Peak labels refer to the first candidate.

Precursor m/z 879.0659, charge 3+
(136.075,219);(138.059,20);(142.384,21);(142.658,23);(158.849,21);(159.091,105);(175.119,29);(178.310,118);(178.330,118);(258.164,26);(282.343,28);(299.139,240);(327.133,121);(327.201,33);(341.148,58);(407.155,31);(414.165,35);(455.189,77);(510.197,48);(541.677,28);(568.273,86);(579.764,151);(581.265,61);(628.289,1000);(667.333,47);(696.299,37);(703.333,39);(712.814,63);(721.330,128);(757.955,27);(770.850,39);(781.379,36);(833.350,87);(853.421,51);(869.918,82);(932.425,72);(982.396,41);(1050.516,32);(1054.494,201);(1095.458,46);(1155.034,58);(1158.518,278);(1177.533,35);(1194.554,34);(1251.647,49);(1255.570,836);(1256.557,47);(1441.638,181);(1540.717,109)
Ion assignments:
y1 +R: 175.119
y4 +YNE: 581.265
y5 +D: 696.299
y6 +H: 833.350
y7 +V: 932.425
y9 +PE: 1158.518
y9 2+: 579.764
y10 +P: 1255.570
y10 2+: 628.289
y11 +W: 1441.638
y11 2+: 721.330
y12 +V: 1540.717
y12 2+: 770.850
y17 2+: 1054.494
y19 2+ +SN: 1155.034
b2 +YY: 327.133
b3 +S: 414.165
b8: 982.396
b9 +I: 1095.458
b10 +V: 1194.554
y11-NH3 2+: 712.814
b4-H2O: 510.197
b10-NH3: 1177.533
a2: 299.139
int. NIV: 327.201
int. PDQ: 341.148
int. YNE: 407.155
int. NPDQ: 455.189
int. PDQNI: 568.273
imm. Y: 136.075
imm. W: 159.091
Candidates:
- YYSNPDQNIVWPPEVHDYNER [99%]
Mods: none
Precursor mass error: -0.6 ppm
Backbone bonds with an ion: 13 of 20
Measured neutral mass: 2634.176 Da
Order taken from the database: P5-N8, P13-E14, Y18-E20

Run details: Species listed for the study: Yarrowia lipolytica and Rhodotorula toruloides. Recorded for this sample: strain: IFO0880; material: cells; method: label-free data-dependent acquisition, Orbitrap Fusion Lumos. The enzyme used for digestion was trypsin. Fragmentation was carried out by HCD.